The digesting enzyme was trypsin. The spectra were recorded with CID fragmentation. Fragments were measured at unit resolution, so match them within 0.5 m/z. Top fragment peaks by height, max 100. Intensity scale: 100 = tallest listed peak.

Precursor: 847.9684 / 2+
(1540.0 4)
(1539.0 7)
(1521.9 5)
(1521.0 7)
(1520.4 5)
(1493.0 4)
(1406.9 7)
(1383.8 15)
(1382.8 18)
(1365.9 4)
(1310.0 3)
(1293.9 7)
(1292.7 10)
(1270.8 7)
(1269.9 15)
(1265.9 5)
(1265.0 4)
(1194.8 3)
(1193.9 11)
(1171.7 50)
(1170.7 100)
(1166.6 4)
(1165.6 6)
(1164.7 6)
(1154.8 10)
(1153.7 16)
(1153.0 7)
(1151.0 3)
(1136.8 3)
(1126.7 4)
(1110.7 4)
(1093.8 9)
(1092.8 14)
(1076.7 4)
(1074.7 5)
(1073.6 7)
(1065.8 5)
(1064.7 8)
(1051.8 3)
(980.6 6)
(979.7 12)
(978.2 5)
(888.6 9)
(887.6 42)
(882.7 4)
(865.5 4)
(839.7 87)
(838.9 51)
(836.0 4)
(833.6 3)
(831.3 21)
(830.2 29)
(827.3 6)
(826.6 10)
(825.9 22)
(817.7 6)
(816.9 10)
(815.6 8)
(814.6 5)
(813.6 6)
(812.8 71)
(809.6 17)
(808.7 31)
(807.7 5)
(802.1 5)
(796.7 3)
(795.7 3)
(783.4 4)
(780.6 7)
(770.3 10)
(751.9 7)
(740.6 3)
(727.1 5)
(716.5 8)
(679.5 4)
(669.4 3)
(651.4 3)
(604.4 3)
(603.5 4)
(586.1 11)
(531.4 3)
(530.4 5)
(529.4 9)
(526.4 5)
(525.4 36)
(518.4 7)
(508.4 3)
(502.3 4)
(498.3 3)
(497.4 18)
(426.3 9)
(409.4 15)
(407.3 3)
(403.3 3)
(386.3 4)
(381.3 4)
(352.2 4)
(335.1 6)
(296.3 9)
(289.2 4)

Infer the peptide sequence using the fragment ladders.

The precursor ion (m/z 847.9684, charge 2+) has a neutral mass of 1693.922 Da.

For the y series, read from the C-terminus and start from water plus a proton (19.018):
y2 289.2: +270.2 = a gap that fits N + R (order open)
y3 403.3: +114.1 = N
y4 502.3: +99.0 = V
y5 603.5: +101.2 = T
y6 716.5: +113.0 = L/I
y8 887.6: +171.1 = a gap that fits G + N (order open)
y 1073.6: +186.0 = a gap that fits W, or A + D, or E + G, or S + V (order open)
y 1170.7: +97.1 = P
y 1269.9: +99.2 = V
y 1382.8: +112.9 = L/I
y 1539.0: +156.2 = R
What remains between the final y ion and the whole peptide (MH+)? 155.9 = V with the terminal +57.02

From a start of one proton (1.007), the b ions read from the N-terminal end:
b 426.3: +425.3 = residues not identified by this step
b 525.4: +99.1 = V
b 679.5: +154.1 = a gap that fits G + P (order open)
b 808.7: +129.2 = E
b 865.5: +56.8 = G
b 979.7: +114.2 = N
b 1092.8: +113.1 = L/I
b 1193.9: +101.1 = T
b 1292.7: +98.8 = V
b 1406.9: +114.2 = N
Gap between the last b ion and the whole peptide (MH+, less water): 270.0 = a gap that fits N + R (order open)

Across the two ladders, b 679.5 to the complement of y 1073.6: 57.2 = G

The steps fix [+57.0215]-VRLVPGEGNLTVN[gap 270.2], where a mass stands for residues that they leave open. L is written for L/I.

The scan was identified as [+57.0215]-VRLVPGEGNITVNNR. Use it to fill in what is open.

NR weighs 270.144, for the gap of 270.2.
Its calculated mass is 1693.922 Da, and the precursor gives 1693.922.

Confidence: probable
Peak annotations: 289.2: y2, 296.3: b2-NH3, 386.3: y3-NH3, 403.3: y3, 409.4: b3-NH3, 426.3: b3, 497.4: a4, 502.3: y4, 508.4: b4-NH3, 525.4: b4, 526.4: b4 M+1, 586.1: y11 2+, 603.5: y5, 679.5: b6, 716.5: y6, 770.3: y14 2+, 808.7: b7, 809.6: b7 M+1, 838.9: p-H2O 2+, 865.5: b8, 887.6: y8, 888.6: y8 M+1, 979.7: b9, 980.6: b9 M+1, 1064.7: a10, 1073.6: y10, 1092.8: b10, 1093.8: b10 M+1, 1153.7: y11-NH3, 1154.8: y11-NH3 M+1, 1170.7: y11, 1171.7: y11 M+1, 1193.9: b11, 1194.8: b11 M+1, 1269.9: y12, 1270.8: y12 M+1, 1292.7: b12, 1293.9: b12 M+1, 1365.9: y13-NH3, 1382.8: y13, 1383.8: y13 M+1, 1406.9: b13, 1539.0: y14, 1540.0: y14 M+1